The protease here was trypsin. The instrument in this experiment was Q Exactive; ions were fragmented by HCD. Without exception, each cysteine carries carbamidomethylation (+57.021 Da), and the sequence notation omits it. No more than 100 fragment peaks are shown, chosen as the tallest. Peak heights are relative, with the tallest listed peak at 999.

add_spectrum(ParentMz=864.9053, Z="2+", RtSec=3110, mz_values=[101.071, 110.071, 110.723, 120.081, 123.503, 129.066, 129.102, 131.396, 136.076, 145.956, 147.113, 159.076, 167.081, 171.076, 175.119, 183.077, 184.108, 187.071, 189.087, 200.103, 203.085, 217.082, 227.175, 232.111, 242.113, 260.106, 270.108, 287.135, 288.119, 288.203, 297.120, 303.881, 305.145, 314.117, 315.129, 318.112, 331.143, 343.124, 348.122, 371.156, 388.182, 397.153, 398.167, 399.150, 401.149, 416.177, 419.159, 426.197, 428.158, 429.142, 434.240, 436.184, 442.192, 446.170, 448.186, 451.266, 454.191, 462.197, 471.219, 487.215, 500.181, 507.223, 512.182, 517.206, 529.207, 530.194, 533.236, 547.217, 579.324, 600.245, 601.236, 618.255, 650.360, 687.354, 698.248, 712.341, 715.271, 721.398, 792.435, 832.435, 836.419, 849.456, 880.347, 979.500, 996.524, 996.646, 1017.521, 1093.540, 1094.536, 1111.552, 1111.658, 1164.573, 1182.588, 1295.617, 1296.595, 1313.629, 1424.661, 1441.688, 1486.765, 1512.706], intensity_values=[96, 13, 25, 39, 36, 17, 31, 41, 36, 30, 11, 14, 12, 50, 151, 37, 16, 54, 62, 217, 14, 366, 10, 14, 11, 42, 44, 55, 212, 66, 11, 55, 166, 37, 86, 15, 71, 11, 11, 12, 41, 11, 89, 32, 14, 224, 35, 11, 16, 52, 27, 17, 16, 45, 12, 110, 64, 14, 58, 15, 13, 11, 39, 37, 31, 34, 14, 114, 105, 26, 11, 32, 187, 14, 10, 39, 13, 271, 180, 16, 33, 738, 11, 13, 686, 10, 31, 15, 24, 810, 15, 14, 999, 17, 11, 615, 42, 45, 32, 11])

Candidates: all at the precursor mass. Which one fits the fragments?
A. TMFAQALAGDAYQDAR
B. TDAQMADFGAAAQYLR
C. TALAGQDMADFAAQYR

Select B (TDAQMADFGAAAQYLR).

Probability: 0.99
Matched peaks:
- 175.12: y(1)
- 288.20: y(2)
- 451.27: y(3)
- 579.32: y(4)
- 650.36: y(5)
- 721.40: y(6)
- 792.44: y(7)
- 849.46: y(8)
- 996.52: y(9)
- 1111.55: y(10)
- 1182.59: y(11)
- 1313.63: y(12)
- 1441.69: y(13)
- 217.08: b(2)
- 288.12: b(3)
- 416.18: b(4)
- 547.22: b(5)
- 618.26: b(6)
- 880.35: b(8)
- 434.24: y(3)-NH3
- 832.44: y(8)-NH3
- 979.50: y(9)-NH3
- 1093.54: y(10)-H2O
- 1164.57: y(11)-H2O
- 1295.62: y(12)-H2O
- 1296.60: y(12)-NH3
- 1424.66: y(13)-NH3
- 712.34: y(13)-H2O 2+
- 270.11: b(3)-H2O
- 398.17: b(4)-H2O
- 399.15: b(4)-NH3
- 529.21: b(5)-H2O
- 530.19: b(5)-NH3
- 600.25: b(6)-H2O
- 715.27: b(7)-H2O
- 189.09: a(2)
- 388.18: a(4)
- 129.07: GA internal
- 159.08: DA-CO internal
- 187.07: DA internal
- 200.10: AQ internal
- 203.09: MA internal
- 232.11: QM-CO internal
- 260.11: QM internal
- 315.13: DAQ internal
- 318.11: MAD internal
- 331.14: AQM internal
- 446.17: DAQM internal
- 101.07: imm Q
- 120.08: imm F
- 136.08: imm Y